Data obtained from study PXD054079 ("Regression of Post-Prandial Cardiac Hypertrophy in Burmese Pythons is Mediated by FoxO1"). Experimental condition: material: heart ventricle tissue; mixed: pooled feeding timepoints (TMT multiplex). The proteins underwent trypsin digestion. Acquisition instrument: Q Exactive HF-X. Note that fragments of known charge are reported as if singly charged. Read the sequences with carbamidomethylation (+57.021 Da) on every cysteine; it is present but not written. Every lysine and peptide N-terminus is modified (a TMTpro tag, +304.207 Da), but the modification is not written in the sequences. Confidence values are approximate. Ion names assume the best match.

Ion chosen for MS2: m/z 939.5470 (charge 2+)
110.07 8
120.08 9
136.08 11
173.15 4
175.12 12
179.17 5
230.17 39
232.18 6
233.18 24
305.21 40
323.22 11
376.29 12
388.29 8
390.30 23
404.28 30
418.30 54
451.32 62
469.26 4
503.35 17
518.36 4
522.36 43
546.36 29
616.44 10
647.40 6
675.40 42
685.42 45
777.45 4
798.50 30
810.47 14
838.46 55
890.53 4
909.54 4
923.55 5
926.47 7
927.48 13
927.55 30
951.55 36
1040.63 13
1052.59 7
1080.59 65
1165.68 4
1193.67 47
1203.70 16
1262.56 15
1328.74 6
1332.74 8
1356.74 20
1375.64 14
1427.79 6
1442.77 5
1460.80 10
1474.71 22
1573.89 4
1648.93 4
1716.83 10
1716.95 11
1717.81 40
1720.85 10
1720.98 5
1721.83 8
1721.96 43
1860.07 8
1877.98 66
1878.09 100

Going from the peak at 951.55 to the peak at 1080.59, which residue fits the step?
The residue matching the gap of 129.04 is glutamate (E), residue mass 129.04.

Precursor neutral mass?
That works out to 1877.079 Da: (m/z − 1.00728) × 2.

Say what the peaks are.
451.32 = y1+ | 522.36 = y2+ | 685.42 = y3+ | 798.50 = y4+ | 927.55 = y5+ | 1040.63 = y6+ | 1203.70 = y7+ | 1332.74 = y8+ | 1460.80 = y9+ | 418.30 = b1+ | 546.36 = b2+ | 675.40 = b3+ | 838.46 = b4+ | 951.55 = b5+ | 1080.59 = b6+ | 1193.67 = b7+ | 1356.74 = b8+ | 1427.79 = b9+ | 909.54 = y5-H2O+ | 390.30 = a1+ | 518.36 = a2+ | 647.40 = a3+ | 810.47 = a4+ | 923.55 = a5+ | 1052.59 = a6+ | 1165.68 = a7+ | 1328.74 = a8+ | 1878.09 = precursor+ | 136.08 = Imm-Y | 305.21 = whole tag

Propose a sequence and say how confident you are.
LQEYIELYAK 99%

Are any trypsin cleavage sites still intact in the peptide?
It has none.

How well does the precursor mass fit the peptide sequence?
Computed m/z 939.5470, giving -0.1 ppm error.